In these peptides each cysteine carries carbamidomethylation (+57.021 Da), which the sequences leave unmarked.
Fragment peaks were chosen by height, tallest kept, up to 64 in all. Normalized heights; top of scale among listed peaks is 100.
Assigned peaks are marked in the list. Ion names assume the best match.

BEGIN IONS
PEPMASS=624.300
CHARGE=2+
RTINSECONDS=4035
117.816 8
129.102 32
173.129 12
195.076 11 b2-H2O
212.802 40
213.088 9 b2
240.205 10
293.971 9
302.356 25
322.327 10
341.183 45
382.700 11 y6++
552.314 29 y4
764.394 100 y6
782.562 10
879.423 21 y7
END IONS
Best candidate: (-17.03)-QTGVDPDYITR
Posterior probability: 0.90
PTMs: cyclisation to pyroglutamate on the N-terminus
Formula: C54H82N14O20
Theoretical neutral mass: 1246.5830 Da
Matched intensity: 47%
Cleavages seen: 4 of 10
Protein: Small ribosomal subunit protein uS5m (MRPS5, P33759)
Position in protein: 132-142
Taxon: Saccharomyces cerevisiae

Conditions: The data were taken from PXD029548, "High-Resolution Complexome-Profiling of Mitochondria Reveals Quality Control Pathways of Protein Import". The sample is from Saccharomyces cerevisiae. Experimental condition: material: isolated mitochondria; extract: digitonin-solubilised protein complexes, blue native gel slice; fraction: gel slice 113. Enzyme: trypsin. Instrument used: Orbitrap Exploris 480.